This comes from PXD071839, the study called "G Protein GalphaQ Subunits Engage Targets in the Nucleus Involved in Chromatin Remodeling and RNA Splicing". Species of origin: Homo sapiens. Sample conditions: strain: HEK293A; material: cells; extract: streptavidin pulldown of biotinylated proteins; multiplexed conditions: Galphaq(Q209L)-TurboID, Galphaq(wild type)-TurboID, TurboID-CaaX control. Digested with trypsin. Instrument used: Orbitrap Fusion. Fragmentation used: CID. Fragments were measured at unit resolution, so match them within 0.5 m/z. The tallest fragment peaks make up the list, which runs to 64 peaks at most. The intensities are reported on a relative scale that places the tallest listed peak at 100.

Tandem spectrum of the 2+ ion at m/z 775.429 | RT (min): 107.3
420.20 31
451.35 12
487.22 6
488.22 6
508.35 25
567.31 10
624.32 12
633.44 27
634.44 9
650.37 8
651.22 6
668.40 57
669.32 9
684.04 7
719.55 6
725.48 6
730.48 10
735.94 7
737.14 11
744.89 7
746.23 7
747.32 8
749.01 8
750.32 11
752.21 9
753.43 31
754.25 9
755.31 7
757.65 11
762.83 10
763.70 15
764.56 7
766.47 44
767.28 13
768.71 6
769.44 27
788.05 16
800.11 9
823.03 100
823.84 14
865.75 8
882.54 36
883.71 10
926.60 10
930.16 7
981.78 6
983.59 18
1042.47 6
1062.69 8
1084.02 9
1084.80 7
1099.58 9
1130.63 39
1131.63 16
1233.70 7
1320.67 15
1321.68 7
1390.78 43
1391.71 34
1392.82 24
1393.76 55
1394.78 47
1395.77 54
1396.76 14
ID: [TMTpro]-DFTITC[Carbamidomethyl]GK[TMTpro]
How sure: confident
Molecular formula: C56[13C]14H114N12[15N]4O20S
Calculated monoisotopic mass: 1548.8467 Da
Intensity explained: 30%
Bonds covered: 6 of 7
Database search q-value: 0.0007
Protein: Zinc finger FYVE domain-containing protein 9 (ZFYVE9, O95405)
Residues: 1247-1254
Precursor neutral mass: 1548.843 Da
Residues the ladder does not order: T5-C6
Fragment assignments: 668.40 = y3 or b3, 766.47 = parent-H2O^2, 1130.63 = y7, 882.54 = y5, 420.20 = b1, 769.44 = y4, 508.35 = y2, 983.59 = y6, 1131.63 = y7+i, 451.35 = y1, 567.31 = b2, 883.71 = y5+i, 1099.58 = b7, 1042.47 = b6